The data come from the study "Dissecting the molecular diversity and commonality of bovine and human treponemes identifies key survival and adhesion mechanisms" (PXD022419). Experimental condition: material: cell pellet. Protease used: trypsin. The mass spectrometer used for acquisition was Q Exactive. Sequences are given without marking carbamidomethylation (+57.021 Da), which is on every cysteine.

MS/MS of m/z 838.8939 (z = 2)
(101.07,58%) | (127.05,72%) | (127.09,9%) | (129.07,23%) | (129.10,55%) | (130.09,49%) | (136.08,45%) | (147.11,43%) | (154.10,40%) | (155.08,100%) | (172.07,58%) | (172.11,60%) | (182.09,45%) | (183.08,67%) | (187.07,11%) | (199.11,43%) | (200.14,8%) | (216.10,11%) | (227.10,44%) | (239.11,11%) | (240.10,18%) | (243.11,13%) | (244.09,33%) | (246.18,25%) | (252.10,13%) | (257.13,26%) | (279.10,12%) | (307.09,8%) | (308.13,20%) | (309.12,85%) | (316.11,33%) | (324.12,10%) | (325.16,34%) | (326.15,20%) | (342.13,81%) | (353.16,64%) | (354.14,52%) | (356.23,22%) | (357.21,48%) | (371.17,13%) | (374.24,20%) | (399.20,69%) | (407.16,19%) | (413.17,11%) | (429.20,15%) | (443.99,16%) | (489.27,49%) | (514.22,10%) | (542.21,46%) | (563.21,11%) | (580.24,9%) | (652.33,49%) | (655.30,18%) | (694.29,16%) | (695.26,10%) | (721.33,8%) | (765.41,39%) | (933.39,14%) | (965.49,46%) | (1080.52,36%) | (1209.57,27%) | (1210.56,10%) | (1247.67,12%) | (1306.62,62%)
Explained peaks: 342.13 internal PED, 183.08 b2-NH3, 353.16 b4-H2O, 1306.62 y11, 172.11 a2, 101.07 a1, 172.07 internal GN, 129.10 y1-H2O, 354.14 b4-NH3, 652.33 y5, 130.09 y1-NH3, 489.27 y4, 357.21 y3-NH3, 965.49 y8, 542.21 internal PEDAE, 136.08 Imm-Y, 182.09 b2-H2O, 227.10 internal PE, 147.11 y1, 199.11 internal PE-CO, 765.41 y6, 1080.52 y9, 244.09 internal DQ, 316.11 internal EDA, 1209.57 y10, 257.13 b3, 246.18 y2, 129.07 internal AG, 356.23 y3-H2O, 374.24 y3, 407.16 internal YDQ, 240.10 b3-NH3, 655.30 internal PEDAEL, 694.29 b7-H2O, 429.20 internal DAEL, 243.11 internal AGN, 371.17 b4, 279.10 internal YD, 239.11 b3-H2O, 187.07 internal DA, 413.17 internal PEDA, 216.10 internal DQ-CO, 324.12 internal PED-H2O, 695.26 b7-NH3, 580.24 b6-NH3
Top hit: QAGNPEDAELYDQVK
Probability: 99%
Alternative assignments: n/a
PTMs: none
Molecular formula: C71H109N19O28
Theoretical neutral mass: 1675.7689 Da
Cleavages seen: 11 of 14
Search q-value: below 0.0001
Source protein: Guanylate cyclase domain-containing protein (HMPREF9195_02277, A0AA87NST4)
Residues: 436-450
Measured neutral mass: 1675.773 Da
Residues whose order the peaks leave open: Q1-G3, A8-E9